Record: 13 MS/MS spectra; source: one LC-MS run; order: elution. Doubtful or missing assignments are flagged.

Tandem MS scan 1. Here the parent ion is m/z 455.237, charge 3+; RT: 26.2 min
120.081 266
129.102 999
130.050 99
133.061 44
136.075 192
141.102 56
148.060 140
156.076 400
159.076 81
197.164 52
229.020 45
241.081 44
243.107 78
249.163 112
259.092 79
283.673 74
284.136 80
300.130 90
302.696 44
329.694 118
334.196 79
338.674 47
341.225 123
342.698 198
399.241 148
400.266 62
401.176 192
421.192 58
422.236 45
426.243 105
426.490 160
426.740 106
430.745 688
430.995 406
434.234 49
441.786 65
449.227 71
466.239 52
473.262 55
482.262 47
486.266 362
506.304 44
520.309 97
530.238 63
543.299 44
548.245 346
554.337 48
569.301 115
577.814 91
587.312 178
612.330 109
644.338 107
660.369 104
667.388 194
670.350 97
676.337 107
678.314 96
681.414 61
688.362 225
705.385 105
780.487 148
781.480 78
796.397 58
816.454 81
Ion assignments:
- y1+, 156.076
- y2+, 243.107
- y3+, 300.130
- y4+, 401.176
- y5+, 548.245
- y6+, 676.337
- y6++, 338.674
- b4+, 486.266
- b5+, 587.312
- b6+, 688.362
- b7+, 816.454
- b8++, 482.262
- y5-H2O+, 530.238
- b5-H2O+, 569.301
- b6-H2O+, 670.350
- b8-H2O++, 473.262
- a6+, 660.369
- parent-H2O+++, 449.227
- imm F, 120.081
Best match: RLTDTTKFTGSH [99%]
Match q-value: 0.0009
From protein: Tubulin polymerization-promoting protein (TPPP, O94811)
Location: 165-176
Protein's organism: Homo sapiens

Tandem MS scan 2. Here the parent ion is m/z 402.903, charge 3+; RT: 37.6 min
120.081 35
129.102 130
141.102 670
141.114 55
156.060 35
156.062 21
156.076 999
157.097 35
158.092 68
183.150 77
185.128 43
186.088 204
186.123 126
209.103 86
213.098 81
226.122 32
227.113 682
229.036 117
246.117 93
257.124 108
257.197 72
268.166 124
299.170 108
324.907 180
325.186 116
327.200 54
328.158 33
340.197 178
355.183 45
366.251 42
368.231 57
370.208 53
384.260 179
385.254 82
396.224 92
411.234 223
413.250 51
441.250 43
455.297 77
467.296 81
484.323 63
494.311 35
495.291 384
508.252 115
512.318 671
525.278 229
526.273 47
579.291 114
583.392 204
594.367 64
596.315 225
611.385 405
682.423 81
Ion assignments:
- y1+, 156.076
- y2+, 227.113
- y3+, 340.197
- y4+, 411.234
- y5+, 525.278
- y6+, 596.315
- b1+, 186.123
- b3+, 384.260
- b4+, 455.297
- b5+, 512.318
- b6+, 611.385
- b7+, 682.423
- y2-H2O+, 209.103
- y5-NH3+, 508.252
- y6-NH3+, 579.291
- b2-NH3+, 268.166
- b3-H2O+, 366.251
- b5-H2O+, 494.311
- b5-NH3+, 495.291
- a2+, 257.197
- a5+, 484.323
- a6+, 583.392
- internal GV-CO, 129.102
- internal GV, 157.097
- internal AN-CO, 158.092
- internal AL, 185.128
- internal AN, 186.088
- internal ANA, 257.124
- internal NAL, 299.170
- internal VVAG, 327.200
- internal ANAL, 370.208
Best match: (+57.02)-KVVAGVANALAH [85%]; else K(+57.02)VVAGVANALAH [5%]
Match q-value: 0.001

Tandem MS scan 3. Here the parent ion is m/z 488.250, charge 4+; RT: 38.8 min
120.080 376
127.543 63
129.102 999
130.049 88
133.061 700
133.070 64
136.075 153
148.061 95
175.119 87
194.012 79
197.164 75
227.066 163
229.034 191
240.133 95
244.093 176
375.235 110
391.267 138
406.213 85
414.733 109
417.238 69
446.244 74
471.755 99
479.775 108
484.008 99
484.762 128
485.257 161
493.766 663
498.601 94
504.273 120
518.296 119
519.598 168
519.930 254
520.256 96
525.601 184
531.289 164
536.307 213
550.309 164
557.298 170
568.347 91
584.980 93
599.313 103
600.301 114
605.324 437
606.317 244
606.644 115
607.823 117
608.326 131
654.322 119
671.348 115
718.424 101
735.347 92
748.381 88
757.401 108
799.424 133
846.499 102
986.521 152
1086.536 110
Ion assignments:
- y1+, 133.061
- y4+, 531.289
- y6+, 735.347
- b7++, 414.733
- b9+, 986.521
- b9++, 493.766
- b10++, 550.309
- b11++, 607.823
- b14+++, 525.601
- b16+++, 606.317
- y2-H2O+, 244.093
- y6-CH4SO+, 671.348
- b2-H2O+, 240.133
- b7-NH3++, 406.213
- b9-H2O++, 484.762
- b9-NH3++, 485.257
- b11-NH3++, 599.313
- b11++ M+1, 608.326
Best match: KEETRLATGLDGM(+15.99)RIEN as its M+1 isotope [90%]
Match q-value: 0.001
From protein: Opioid-binding protein/cell adhesion molecule (OPCML, Q14982)
Location: 258-274
Protein's organism: Homo sapiens

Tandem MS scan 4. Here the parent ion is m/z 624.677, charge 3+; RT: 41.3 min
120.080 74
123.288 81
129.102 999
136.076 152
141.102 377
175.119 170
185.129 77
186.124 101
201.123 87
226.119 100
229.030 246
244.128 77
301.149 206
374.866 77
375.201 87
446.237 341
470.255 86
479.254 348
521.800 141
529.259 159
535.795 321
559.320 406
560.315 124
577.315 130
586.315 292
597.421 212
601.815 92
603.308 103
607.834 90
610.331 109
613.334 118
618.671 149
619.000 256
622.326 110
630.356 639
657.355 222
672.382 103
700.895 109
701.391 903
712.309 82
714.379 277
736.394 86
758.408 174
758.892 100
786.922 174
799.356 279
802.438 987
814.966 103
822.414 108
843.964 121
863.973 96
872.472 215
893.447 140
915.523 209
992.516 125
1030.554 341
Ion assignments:
- y1+, 175.119
- y3+, 375.201
- y4+, 446.237
- y5+, 559.320
- y6+, 630.356
- y7+, 701.391
- y8+, 802.438
- y9+, 915.523
- y10+, 1030.554
- y12++, 672.382
- y13++, 700.895
- y14++, 758.408
- y15++, 814.966
- y16++, 872.472
- b2+, 244.128
- b5+, 529.259
- b6+, 714.379
- b8++, 479.254
- b9++, 535.795
- b10++, 586.315
- b12++, 657.355
- y6-NH3+, 613.334
- b2-H2O+, 226.119
- b8-H2O++, 470.255
- b10-H2O++, 577.315
- parent-H2O+++, 618.671
- parent-NH3+++, 619.000
- internal AL, 185.129
Best match: KDIDGK(+57.02)KDITAALAAER [55%]; else KDID(+57.02)GKKDITAALAAER [10%]; else KDIDGKK(+57.02)DITAALAAER [5%]

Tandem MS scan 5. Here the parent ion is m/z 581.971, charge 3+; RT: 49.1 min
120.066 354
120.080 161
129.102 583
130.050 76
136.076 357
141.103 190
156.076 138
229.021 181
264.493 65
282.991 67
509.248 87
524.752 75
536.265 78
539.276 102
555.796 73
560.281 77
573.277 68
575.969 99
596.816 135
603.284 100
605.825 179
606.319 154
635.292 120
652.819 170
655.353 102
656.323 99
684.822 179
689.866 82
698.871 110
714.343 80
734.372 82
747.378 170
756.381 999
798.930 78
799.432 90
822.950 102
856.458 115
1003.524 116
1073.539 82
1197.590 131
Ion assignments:
- y1+, 120.066
- y14+++, 539.276
- b4+, 509.248
- b5+, 656.323
- b10++, 605.825
- b11++, 655.353
- b12++, 698.871
- b13++, 756.381
- b10-H2O++, 596.816
- b12-H2O++, 689.866
- b13-H2O++, 747.378
- parent-H2O+++, 575.969
- imm F, 120.080
Best match: KEGH(+57.02)FPRVTTVSDLT [50%]; else KE(+57.02)GHFPRVTTVSDLT [20%]

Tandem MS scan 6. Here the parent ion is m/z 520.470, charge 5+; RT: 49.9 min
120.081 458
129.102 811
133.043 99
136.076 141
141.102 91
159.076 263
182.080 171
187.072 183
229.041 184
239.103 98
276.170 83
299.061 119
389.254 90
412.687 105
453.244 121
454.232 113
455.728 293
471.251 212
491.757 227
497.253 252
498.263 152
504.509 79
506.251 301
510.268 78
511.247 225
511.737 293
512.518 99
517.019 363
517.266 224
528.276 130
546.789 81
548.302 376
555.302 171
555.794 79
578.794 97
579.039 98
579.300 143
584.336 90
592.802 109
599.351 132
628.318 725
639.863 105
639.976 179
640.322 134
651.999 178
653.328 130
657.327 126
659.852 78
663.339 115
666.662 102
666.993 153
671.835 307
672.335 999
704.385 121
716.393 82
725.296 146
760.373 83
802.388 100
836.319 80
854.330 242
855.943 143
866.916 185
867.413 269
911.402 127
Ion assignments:
- y4+, 497.253
- y8++, 491.757
- y9++, 548.302
- y10++, 628.318
- y11++, 671.835
- y13++, 802.388
- y14++, 866.916
- y15+++, 639.976
- y16+++, 672.335
- b5+, 471.251
- b6+, 584.336
- b10++, 555.302
- b5-H2O+, 453.244
- b5-NH3+, 454.232
- b10-NH3++, 546.789
- b12-H2O++, 663.339
- imm F, 120.081
- imm C(cam), 133.043
- y14++ M+1, 867.413
Best match: KSAPSIPK(+57.02)ENFSC(+57.02)LTRLDHNRA [60%]; else KSAPSIPKE(+57.02)NFSC(+57.02)LTRLDHNRA [5%]

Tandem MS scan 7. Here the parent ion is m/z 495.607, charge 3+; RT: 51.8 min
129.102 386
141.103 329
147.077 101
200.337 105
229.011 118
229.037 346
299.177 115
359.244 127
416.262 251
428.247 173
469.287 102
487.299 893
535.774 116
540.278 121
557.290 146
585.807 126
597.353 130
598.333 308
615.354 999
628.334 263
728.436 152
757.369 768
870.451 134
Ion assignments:
- y1+, 147.077
- y3+, 416.262
- y4+, 487.299
- y5+, 615.354
- y6+, 728.436
- b3+, 428.247
- b4+, 557.290
- b5+, 628.334
- b6+, 757.369
- b7+, 870.451
- y4-H2O+, 469.287
- y5-NH3+, 598.333
Best match: KE(+57.02)IEAEIQALRQ [50%]; else (+57.02)-KEIEAEIQALRQ [10%]; else KEIE(+57.02)AEIQALRQ [10%]

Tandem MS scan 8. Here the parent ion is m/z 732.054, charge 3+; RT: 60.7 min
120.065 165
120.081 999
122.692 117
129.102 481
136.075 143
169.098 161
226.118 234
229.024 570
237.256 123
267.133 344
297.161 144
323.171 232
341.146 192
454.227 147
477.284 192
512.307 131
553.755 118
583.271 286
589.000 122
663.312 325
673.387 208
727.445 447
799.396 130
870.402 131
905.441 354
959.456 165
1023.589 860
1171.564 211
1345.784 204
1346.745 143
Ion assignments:
- y1+, 120.065
- y2+, 267.133
- y10+, 1171.564
- b7+, 727.445
- b11+, 1023.589
- b11++, 512.307
- b14+, 1345.784
- b14++, 673.387
- y8-H2O+, 959.456
- internal AP, 169.098
- internal PQ, 226.118
- internal PPQ, 323.171
- internal PQD, 341.146
- internal PQDL, 454.227
- internal PQDLE, 583.271
- internal PPQPQD, 663.312
- imm F, 120.081
Best match: KVK(+57.02)ATAAPAGAPPQPQDLEFT [25%]; else (+57.02)-KVKATAAPAGAPPQPQDLEFT [10%]

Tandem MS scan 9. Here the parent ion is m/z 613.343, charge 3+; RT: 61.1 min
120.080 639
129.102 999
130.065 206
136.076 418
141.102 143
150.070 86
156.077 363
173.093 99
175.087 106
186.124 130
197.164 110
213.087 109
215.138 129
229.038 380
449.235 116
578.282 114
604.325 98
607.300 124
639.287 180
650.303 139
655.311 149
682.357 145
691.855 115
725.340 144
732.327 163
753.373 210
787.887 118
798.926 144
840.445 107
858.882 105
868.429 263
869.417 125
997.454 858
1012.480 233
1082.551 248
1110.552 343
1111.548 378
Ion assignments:
- y1+, 156.077
- y7+, 655.311
- y8+, 840.445
- y9++, 449.235
- y10+, 1012.480
- y11+, 1111.548
- y14++, 691.855
- y16++, 798.926
Best match: KLTLSALVDGK(+57.02)SINAGGH [25%]; else KLTLSALVD(+57.02)GKSINAGGH [10%]

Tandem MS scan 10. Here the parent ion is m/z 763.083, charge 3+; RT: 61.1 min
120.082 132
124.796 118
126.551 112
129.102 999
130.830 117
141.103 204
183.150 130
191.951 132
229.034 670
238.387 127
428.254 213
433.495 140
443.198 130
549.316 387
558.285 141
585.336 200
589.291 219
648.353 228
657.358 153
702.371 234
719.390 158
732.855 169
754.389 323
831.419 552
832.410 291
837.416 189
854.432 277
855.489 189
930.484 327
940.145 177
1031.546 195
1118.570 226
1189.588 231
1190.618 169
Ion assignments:
- y5+, 589.291
- y6+, 702.371
- y7+, 831.419
- y8+, 930.484
- y9+, 1031.546
- y10+, 1118.570
- y11+, 1189.588
- b7+, 855.489
- b7++, 428.254
- b9++, 549.316
Best match: KIERTVQIEASTVEIEERGV as its M+1 isotope [90%]
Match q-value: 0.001
From protein: Septin-2 (SEPTIN2, Q15019)
Location: 74-93
Protein's organism: Homo sapiens

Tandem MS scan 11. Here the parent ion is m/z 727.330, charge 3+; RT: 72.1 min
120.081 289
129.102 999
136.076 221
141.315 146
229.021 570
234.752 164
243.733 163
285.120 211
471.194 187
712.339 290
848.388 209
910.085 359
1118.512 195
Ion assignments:
- y2+, 285.120
- y3+, 471.194
- y5+, 712.339
- b8+, 848.388
- imm F, 120.081
Best match: KGFESPSDNSSAM(+15.99)LLQWHE as its M+1 isotope [60%]

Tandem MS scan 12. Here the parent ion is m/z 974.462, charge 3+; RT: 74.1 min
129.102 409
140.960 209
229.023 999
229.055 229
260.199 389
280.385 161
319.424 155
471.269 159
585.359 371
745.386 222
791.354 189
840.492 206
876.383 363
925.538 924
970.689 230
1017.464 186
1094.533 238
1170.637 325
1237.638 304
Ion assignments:
- y2+, 260.199
- y5+, 585.359
- y6+, 745.386
- y9+, 1094.533
- y15++, 876.383
- b7+, 840.492
- b8++, 471.269
- b11+, 1170.637
Best match: KIIEENITSAAPSN(+0.98)DQDGEYC(+57.02)PEVKL [70%]; else KIIEENITSAAPSNDQ(+0.98)DGEYC(+57.02)PEVKL [15%]
From protein: SRSF protein kinase 2 (SRPK2, P78362)
Location: 300-325
Protein's organism: Homo sapiens

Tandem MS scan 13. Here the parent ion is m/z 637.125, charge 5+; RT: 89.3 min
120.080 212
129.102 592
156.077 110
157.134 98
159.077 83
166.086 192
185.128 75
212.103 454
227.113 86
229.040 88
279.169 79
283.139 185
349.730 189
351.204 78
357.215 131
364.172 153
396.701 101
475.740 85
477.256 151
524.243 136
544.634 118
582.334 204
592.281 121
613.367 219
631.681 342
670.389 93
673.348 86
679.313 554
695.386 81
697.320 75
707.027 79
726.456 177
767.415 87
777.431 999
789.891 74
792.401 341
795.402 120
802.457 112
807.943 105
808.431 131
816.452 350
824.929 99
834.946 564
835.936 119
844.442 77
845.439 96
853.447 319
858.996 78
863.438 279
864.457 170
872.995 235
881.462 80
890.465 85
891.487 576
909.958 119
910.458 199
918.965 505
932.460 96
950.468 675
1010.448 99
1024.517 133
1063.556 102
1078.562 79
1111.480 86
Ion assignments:
- y1+, 156.077
- y2+, 227.113
- y3+, 364.172
- y4+, 477.256
- y5+, 592.281
- y6+, 679.313
- y7+, 792.401
- y7++, 396.701
- y8+, 863.438
- y9+, 950.468
- y9++, 475.740
- y10+, 1063.556
- y13++, 673.348
- b2++, 129.102
- b6+, 613.367
- b7+, 726.456
- b15++, 767.415
- b16++, 853.447
- b17++, 918.965
- b19++, 1024.517
- b20+++, 707.027
- y8-H2O+, 845.439
- y9-H2O+, 932.460
- b16-H2O++, 844.442
- b17-H2O++, 909.958
- b17-NH3++, 910.458
- internal AL-CO, 157.134
- internal SA, 159.077
- internal AL, 185.128
- internal PN, 212.103
- internal PNA, 283.139
Best match: KKVADALTNAVAHVDD(+57.02)MPNALSALSDLHAH [30%]; else KKVADALTNAVAH(+57.02)VDDMPNALSALSDLHAH [25%]; else KKVADALTNAVAHVD(+57.02)DMPNALSALSDLHAH [10%]

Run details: Taxon: Homo sapiens. The peptides result from digestion with Lys-N. Fragmentation by HCD; spectra measured on Orbitrap Eclipse.